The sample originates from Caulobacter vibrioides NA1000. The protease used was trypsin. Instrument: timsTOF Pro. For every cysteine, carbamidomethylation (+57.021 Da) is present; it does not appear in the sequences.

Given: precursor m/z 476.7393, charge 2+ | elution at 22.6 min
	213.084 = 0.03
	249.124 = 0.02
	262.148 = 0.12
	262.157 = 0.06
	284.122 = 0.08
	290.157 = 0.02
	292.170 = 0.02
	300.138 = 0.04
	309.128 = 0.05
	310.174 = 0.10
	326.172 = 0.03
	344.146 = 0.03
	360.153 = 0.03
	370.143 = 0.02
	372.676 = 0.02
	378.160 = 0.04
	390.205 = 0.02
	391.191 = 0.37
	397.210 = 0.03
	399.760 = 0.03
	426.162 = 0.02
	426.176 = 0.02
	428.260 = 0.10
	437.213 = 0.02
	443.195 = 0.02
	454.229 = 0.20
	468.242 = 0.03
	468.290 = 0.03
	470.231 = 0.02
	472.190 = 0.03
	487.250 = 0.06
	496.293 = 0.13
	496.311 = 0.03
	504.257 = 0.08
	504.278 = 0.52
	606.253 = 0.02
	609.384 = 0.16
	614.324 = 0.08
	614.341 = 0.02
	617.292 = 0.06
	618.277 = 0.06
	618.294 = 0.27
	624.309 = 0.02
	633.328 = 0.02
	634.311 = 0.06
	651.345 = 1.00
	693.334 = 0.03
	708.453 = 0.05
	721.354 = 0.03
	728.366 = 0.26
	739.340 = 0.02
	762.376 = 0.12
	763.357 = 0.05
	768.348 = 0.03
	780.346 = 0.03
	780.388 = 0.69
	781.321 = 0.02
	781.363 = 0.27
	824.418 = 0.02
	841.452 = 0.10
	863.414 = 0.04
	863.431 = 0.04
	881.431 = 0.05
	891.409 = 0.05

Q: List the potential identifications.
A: ATEFLESR
Confidence: 99%

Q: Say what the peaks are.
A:
651.345	y5
780.388	y6
504.278	y4
391.191	y3
262.148	y2
762.376	y6-H2O
284.122	b3-H2O
487.250	y4-NH3
634.311	y5-NH3
881.431	y7
763.357	y6-NH3
863.431	y7-H2O
326.172	y5++
633.328	y5-H2O

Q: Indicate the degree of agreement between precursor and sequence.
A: -2.2 ppm, based on a calculated m/z of 476.7404.